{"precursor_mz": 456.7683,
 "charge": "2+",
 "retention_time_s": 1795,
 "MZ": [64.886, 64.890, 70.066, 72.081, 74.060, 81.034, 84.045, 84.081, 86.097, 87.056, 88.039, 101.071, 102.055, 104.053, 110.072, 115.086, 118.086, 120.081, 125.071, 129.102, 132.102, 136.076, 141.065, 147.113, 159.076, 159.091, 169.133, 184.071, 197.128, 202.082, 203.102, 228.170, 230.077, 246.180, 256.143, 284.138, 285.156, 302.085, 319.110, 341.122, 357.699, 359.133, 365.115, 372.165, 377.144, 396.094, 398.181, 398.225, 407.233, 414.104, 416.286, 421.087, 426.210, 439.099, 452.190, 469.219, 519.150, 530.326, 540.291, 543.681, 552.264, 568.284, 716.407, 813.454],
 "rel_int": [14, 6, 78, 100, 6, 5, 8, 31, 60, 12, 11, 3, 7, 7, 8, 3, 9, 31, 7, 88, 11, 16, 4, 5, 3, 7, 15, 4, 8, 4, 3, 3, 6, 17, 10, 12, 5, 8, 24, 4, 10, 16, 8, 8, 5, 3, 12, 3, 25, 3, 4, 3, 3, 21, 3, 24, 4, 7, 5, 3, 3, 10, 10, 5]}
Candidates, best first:
- VPWNAVKV, high, 99%
PTMs: none; Molecular formula: C44H69N11O10; Calculated mass: 911.5229 Da; Cleavages seen: 7 of 7; From protein: Cell cycle and apoptosis regulator protein 2 (CCAR2, Q8N163); Organism: Homo sapiens; Order taken from the database: none
Annotated peaks:
- imm. V, 72.081
- imm. P, 70.066
- imm. K-NH3, 84.081
- y7 2+, 407.233
- internal PWNA, 469.219
- y2, 246.180
- a2, 169.133
- internal PWN, 398.181
- imm. N, 87.056
- b5, 568.284
- y6, 716.407
- y1, 118.086
- internal WNA, 372.165
- b2, 197.128
- y5, 530.326
- imm. W, 159.091
- internal NAV, 285.156
- a5, 540.291
- y7, 813.454
- y4, 416.286
- y2-H2O, 228.170
- b7 2+, 398.225

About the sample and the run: Material from Homo sapiens was analysed. Enzyme field: none; sample not digested. Spectrometer: Q Exactive HF.